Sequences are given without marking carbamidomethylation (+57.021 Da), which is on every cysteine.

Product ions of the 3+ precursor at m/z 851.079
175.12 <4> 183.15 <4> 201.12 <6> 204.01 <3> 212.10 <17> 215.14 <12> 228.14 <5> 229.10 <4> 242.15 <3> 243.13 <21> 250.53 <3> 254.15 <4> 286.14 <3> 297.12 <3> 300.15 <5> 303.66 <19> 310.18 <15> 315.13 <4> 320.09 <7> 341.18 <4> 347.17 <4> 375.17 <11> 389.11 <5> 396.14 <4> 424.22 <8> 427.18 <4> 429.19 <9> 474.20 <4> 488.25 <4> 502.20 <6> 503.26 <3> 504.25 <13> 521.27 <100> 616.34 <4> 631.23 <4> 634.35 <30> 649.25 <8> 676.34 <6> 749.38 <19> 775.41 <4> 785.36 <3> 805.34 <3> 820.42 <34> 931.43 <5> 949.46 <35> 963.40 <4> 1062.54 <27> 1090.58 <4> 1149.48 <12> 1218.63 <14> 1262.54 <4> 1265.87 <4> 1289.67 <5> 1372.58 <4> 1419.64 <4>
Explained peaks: no ion series assigned
Sequence: not identified
Neutral mass: 2550.215 Da

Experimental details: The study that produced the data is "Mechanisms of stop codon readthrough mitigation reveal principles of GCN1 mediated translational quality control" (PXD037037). Organisms in this study: Caenorhabditis elegans and Homo sapiens. Digestion enzyme: trypsin. Acquisition details: instrument Q Exactive HF, fragmentation HCD.